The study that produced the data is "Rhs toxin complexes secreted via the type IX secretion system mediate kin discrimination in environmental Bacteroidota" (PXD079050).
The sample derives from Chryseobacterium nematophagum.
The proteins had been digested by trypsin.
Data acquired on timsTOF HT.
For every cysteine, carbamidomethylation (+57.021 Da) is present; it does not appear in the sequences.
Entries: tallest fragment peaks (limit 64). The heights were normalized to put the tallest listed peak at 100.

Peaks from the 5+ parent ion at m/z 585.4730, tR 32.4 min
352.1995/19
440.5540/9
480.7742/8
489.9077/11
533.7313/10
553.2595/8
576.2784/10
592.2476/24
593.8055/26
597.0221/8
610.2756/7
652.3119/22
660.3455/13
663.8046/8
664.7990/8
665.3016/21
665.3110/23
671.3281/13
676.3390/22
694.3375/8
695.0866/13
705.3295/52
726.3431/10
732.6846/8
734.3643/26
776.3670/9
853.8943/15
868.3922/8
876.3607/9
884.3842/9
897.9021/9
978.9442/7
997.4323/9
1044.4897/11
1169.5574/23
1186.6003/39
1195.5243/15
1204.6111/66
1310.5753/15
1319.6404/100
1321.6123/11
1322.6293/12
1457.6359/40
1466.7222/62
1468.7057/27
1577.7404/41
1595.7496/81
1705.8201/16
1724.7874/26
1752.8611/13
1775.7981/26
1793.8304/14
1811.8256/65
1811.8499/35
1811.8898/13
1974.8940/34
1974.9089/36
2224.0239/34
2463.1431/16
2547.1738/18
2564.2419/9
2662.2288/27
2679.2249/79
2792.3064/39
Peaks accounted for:
- 676.3390: y(5)
- 480.7742: y(7)++
- 1204.6111: y(9)
- 1319.6404: y(10)
- 440.5540: y(10)+++
- 1466.7222: y(11)
- 1595.7496: y(12)
- 1724.7874: y(13)
- 1811.8256: y(14)
- 1974.8940: y(15)
- 1044.4897: y(16)++
- 2463.1431: y(19)
- 2679.2249: y(21)
- 2792.3064: y(22)
- 664.7990: b(11)++
- 1457.6359: b(12)
- 1186.6003: y(9)-H2O
- 593.8055: y(9)-H2O++
- 1577.7404: y(12)-H2O
- 853.8943: y(13)-H2O++
- 1793.8304: y(14)-H2O
- 897.9021: y(14)-NH3++
- 978.9442: y(15)-H2O++
- 2547.1738: y(20)-NH3
- 1310.5753: b(11)-H2O
- 352.1995: internal THL
Peptide matches:
1) MIDTHTHLYSEEFDEDRKEMIQR	99%
Elemental formula: C124H191N35O43S2 | Error: +0.3 ppm | Matched intensity: 58% | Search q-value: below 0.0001 | Measured neutral mass: 2922.329 Da | Order taken from the database: D3-T4, H5-H7, E15-D16, R17-K18, E19-R23